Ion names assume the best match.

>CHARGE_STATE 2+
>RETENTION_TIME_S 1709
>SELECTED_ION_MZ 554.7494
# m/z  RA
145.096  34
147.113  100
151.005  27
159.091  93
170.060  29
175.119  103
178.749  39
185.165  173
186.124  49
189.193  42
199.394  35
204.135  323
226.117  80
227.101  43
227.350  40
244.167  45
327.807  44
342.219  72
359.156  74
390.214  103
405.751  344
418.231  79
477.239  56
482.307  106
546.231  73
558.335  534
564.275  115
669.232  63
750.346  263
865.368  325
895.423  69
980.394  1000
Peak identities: y1 at 147.113, y2 at 204.135, y3 at 390.214, y5 at 564.275, y7 at 750.346, y8 at 865.368, y9 at 980.394, b3 at 359.156, y2-H2O at 186.124, b2-H2O at 226.117, b2-NH3 at 227.101, precursor-NH3 2+ at 546.231, immonium W at 159.091
What it could be: {"KDDGESSWGK": "secure"}
Molecular formula: C46H69N13O19
Mass error: +0.9 ppm
Share of listed intensity explained: 58%
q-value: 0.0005

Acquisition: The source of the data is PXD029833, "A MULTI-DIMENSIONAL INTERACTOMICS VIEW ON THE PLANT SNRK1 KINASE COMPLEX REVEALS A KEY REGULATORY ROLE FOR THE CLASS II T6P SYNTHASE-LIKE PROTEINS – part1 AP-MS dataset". The sample comes from Arabidopsis thaliana. Digestion protease: trypsin.